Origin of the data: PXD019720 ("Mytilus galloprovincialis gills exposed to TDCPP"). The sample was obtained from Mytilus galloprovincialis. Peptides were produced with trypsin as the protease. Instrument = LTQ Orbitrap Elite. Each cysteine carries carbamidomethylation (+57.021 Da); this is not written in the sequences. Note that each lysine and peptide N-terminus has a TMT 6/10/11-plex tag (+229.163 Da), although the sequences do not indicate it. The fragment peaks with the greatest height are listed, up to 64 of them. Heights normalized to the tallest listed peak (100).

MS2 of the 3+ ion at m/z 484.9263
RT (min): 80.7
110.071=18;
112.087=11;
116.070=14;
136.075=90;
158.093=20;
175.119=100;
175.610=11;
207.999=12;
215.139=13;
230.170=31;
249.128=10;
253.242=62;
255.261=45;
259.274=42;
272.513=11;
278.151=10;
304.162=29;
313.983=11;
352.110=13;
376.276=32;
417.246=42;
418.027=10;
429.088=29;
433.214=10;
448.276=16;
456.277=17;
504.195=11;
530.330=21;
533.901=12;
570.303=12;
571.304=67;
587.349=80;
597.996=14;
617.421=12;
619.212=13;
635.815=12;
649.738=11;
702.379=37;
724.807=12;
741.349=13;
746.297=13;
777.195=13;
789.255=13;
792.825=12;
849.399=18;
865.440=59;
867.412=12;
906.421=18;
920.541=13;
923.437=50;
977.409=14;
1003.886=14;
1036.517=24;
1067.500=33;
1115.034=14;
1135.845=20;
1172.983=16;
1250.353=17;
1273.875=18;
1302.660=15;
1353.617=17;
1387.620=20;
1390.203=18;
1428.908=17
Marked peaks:
112.087: immonium R-NH3
136.075: immonium Y
158.093: y1-NH3
175.119: y1
230.170: cleaved tag
304.162: y2
417.246: y3
456.277: b2-NH3
530.330: y4
571.304: b3-NH3
587.349: y5
702.379: y6
849.399: b5-NH3
865.440: y7
906.421: b6-NH3
923.437: b6
1036.517: b7
1067.500: y9
ID: RSDYDGLLER
How sure: confident
Mods: only the fixed ones; Theoretical neutral mass: 1451.7571 Da; Precursor mass error: -0.1 ppm; Explained intensity: 49%; Backbone bonds with an ion: 8 of 9; Precursor neutral mass: 1451.757 Da